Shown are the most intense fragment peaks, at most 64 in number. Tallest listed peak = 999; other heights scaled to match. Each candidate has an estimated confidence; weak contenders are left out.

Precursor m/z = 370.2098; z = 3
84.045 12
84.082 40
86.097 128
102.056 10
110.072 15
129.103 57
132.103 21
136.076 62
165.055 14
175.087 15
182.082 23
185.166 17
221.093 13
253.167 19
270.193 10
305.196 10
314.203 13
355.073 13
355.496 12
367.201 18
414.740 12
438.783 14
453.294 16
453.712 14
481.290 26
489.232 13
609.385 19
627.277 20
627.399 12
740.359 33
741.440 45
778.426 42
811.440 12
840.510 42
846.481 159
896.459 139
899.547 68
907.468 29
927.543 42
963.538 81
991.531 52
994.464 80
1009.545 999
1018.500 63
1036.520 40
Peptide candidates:
  VLRISRDSY	99%
Modifications: none
Monoisotopic mass: 1107.6037 Da
Matched intensity: 63%
Bond coverage: 6 of 8
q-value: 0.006
Taxon: Homo sapiens
Precursor neutral mass: 1107.608 Da
Residues the ladder does not order: S5-D7
Marked peaks: y8 1009.545; y7 896.459; Imm-L/I 86.097; a8 899.547; Imm-Y 136.076; y8-H2O 991.531; b7 840.510; b8 927.543; y6 740.359; y1 182.082; y5 627.277; a2 185.166; int. LR 270.193

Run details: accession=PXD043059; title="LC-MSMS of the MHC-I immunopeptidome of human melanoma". The sample analysed here came from Homo sapiens. The study maps the MHC class I immunopeptidome of human melanoma to identify tumor antigens for immunotherapy. HLA class I-bound peptides were immunopurified and sequenced by LC-MS/MS, and the peptides were identified against sample-specific databases built from RNA-sequencing. The deposited runs come from several melanoma samples (cell lines or tumor tissues), each injected once or twice, with no treatment groups. The sample: extract: MHC class I immunoprecipitated peptides. Enzyme field: none; sample not digested. Analysis was carried out on orbitrap.